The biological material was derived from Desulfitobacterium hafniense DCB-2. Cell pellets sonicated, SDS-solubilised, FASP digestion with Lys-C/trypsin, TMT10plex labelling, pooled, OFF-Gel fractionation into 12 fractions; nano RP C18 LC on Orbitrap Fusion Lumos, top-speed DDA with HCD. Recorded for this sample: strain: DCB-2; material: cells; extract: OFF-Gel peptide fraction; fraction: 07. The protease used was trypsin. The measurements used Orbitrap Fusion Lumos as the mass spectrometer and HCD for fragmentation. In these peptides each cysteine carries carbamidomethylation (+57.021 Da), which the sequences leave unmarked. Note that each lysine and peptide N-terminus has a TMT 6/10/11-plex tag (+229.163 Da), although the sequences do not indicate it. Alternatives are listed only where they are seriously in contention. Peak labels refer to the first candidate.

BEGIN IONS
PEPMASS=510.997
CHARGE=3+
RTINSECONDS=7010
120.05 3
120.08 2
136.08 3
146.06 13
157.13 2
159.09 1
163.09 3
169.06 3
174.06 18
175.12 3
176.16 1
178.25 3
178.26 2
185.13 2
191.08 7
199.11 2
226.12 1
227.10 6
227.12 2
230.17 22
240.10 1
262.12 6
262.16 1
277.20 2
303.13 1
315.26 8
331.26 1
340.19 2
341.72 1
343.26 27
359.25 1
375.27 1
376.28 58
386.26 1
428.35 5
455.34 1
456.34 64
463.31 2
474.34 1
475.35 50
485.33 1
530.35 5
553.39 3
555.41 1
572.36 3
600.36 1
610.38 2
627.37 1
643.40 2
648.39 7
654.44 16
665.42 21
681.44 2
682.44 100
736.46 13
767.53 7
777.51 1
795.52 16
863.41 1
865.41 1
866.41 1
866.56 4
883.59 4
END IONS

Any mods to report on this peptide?
Yes. Modification list: oxidation to kynurenine on W7.

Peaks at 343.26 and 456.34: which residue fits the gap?
That is a gap of 113.08, so it matches leucine or isoleucine (L/I) (residue mass 113.08).

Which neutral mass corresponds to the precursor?
1529.969 Da; that is (m/z − 1.00728) times 3.

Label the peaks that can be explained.
y1+ at 376.28; y2+ at 475.35; y3+ at 665.42; y4+ at 736.46; b1+ at 343.26; b2+ at 456.34; b3+ at 553.39; b4+ at 682.44; b5+ at 795.52; b6+ at 866.56; y1-NH3+ at 359.25; y3-NH3+ at 648.39; b5-H2O+ at 777.51; a1+ at 315.26; a2+ at 428.35; a4+ at 654.44; a5+ at 767.53; int IA-CO at 157.13; int IA at 185.13; int PE-CO at 199.11; int PE at 227.10; int AW[+3.9949] at 262.12; int LPE at 340.19; Imm-W at 159.09; cleaved tag at 230.17

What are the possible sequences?
1) LLPEIAW[+3.9949]VK 0.90

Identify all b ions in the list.
b1, b2, b3, b4, b5 and b6.

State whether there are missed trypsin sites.
It has none.